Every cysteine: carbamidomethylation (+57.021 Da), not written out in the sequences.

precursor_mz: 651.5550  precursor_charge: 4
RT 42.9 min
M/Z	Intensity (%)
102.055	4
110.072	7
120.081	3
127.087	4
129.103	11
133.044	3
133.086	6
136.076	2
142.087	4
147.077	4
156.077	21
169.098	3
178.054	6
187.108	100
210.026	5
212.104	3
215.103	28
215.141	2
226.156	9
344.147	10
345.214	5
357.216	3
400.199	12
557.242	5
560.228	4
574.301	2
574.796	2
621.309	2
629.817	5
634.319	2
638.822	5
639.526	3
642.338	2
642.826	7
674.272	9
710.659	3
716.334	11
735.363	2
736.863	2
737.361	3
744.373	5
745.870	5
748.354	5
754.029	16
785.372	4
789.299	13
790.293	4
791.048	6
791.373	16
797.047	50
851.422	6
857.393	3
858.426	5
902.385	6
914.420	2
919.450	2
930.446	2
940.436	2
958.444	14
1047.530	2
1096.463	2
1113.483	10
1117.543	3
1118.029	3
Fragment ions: {"immonium E": 102.06, "immonium H": 110.07, "immonium F": 120.08, "immonium C(cam)": 133.04, "y1": 156.08, "a2": 187.11, "internal PN": 212.10, "b2": 215.10, "b3": 344.15, "y3": 400.20, "y9(2+)": 557.24, "y4": 560.23, "y5": 674.27, "y18(3+)": 716.33, "b13-H2O(2+)": 736.86, "b13-NH3(2+)": 737.36, "b13(2+)": 745.87, "y19(3+)": 754.03, "y6": 789.30, "y20(3+)": 797.05, "b15(2+)": 851.42, "y7": 902.39, "y9-NH3": 1096.46, "y9": 1113.48}
Interpretation: DVELGRTTCTKTQPNLDNCPFH
Posterior probability: 0.90
Modifications: only the fixed ones | Chemical formula: C108H171N33O38S2 | Precursor mass error: +0.2 ppm | Matched intensity: 65% | Source protein: Cystatin-C (CST3, P01034) | Organism: Homo sapiens | Precursor neutral mass: 2602.191 Da | Stretches of unproven order: D1-V2, G5-Q13, P14-N15, P20-F21

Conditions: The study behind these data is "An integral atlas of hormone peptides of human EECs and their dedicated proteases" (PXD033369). The sample was taken from Homo sapiens. These are peptides measured without any protease digest. The instrument in this experiment was Orbitrap Exploris 480.